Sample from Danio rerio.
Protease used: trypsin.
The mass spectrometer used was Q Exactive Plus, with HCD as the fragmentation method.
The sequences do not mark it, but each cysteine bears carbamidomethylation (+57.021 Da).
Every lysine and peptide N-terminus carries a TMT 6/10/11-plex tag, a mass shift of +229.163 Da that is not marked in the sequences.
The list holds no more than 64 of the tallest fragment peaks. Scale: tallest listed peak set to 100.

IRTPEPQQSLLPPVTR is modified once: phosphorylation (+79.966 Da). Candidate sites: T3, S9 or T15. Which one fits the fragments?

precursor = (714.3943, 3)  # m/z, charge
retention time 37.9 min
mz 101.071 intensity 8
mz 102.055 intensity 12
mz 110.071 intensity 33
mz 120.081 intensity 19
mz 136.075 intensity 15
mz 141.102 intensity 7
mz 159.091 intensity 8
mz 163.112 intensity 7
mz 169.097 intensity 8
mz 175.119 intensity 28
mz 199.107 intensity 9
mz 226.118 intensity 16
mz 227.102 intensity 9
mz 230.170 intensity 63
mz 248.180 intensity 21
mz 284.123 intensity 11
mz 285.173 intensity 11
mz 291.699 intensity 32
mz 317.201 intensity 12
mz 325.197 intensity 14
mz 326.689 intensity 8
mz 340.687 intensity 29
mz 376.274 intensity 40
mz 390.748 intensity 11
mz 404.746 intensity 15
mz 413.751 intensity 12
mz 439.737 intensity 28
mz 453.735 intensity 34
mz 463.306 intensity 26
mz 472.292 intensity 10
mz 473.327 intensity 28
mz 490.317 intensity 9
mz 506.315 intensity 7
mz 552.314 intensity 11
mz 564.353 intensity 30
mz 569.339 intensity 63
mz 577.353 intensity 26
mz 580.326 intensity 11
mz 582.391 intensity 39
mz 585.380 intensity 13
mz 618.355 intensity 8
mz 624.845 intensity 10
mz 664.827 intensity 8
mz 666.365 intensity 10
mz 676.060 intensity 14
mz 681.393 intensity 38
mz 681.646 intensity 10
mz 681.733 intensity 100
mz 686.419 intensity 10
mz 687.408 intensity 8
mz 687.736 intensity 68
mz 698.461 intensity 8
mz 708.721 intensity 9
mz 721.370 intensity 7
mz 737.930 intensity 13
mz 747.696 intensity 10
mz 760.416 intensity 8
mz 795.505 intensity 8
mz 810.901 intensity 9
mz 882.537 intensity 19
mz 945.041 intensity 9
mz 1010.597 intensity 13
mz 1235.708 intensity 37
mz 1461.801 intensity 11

IRT(+79.97)PEPQQSLLPPVTR, with T3 as the site. Compatible with b3^2+ at 340.687, b5^2+ at 453.735 and y11 at 1235.708: T3. Not compatible: S9. Putting the modification on T3 matches b5^2+ at 453.735, y5 at 569.339 and y11 at 1235.708; putting it on T15 does not.

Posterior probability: 0.99
What each peak is: 681.73 = precursor-98^3+ | 569.34 = y5 | 230.17 = intact tag | 582.39 = b3-98 | 681.39 = b10-98^2+ | 1235.71 = y11 | 453.74 = b5^2+ | 291.70 = b3-98^2+ | 340.69 = b3^2+ | 175.12 = y1 | 882.54 = y8 | 226.12 = int. PQ | 404.75 = b5-98^2+ | 1010.60 = y9 | 737.93 = b11-98^2+ | 102.06 = imm E | 285.17 = y5^2+ | 552.31 = y5-17 | 1461.80 = y13 | 624.85 = b9-98^2+ | 227.10 = int. PE | 708.72 = precursor-17^3+ | 199.11 = int. PE-28 | 101.07 = imm Q | 618.36 = y11^2+ | 795.51 = y7 | 664.83 = b9-18^2+ | 721.37 = b10-18^2+